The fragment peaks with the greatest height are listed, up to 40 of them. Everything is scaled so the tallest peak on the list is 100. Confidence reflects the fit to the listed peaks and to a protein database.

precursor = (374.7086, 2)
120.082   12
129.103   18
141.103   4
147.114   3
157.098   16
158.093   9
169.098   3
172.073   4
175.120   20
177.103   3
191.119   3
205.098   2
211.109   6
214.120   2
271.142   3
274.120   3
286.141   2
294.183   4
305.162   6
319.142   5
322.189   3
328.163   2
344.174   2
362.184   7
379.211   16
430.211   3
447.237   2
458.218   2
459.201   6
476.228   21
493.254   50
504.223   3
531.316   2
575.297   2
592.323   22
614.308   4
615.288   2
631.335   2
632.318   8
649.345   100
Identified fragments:
y6 649.345
y4 493.254
y5 592.323
y4-NH3 476.228
y1 175.120
a2 129.103
y3 379.211
b2 157.098
imm F 120.082
y1-NH3 158.093
y6-NH3 632.318
y3-NH3 362.184
y2-NH3 305.162
internal-NGF 319.142
internal-NG 172.073
internal-GF-CO 177.103
internal-GVN 271.142
y2 322.189
internal-GF 205.098
internal-GVNG 328.163
internal-VN 214.120
y5-NH3 575.297
Suggested sequence: VGVNGFR
Est. probability: 99%
Alternative assignments: none
Modified residues: none
Theoretical neutral mass: 747.4028 Da
Mass error: -0.2 ppm
Cleavages seen: 6 of 6
Measured neutral mass: 747.403 Da
Stretches of unproven order: none

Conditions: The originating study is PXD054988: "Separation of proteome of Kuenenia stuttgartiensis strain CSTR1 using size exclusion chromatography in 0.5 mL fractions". Derived from Candidatus Kuenenia stuttgartensis. Sample details: run type: fraction series; strain: CSTR1; material: cell extract; extract: size exclusion fraction F17 (0.5 mL); fraction: F17. Digestion protease: trypsin. Spectra from Orbitrap Fusion, fragmentation method HCD.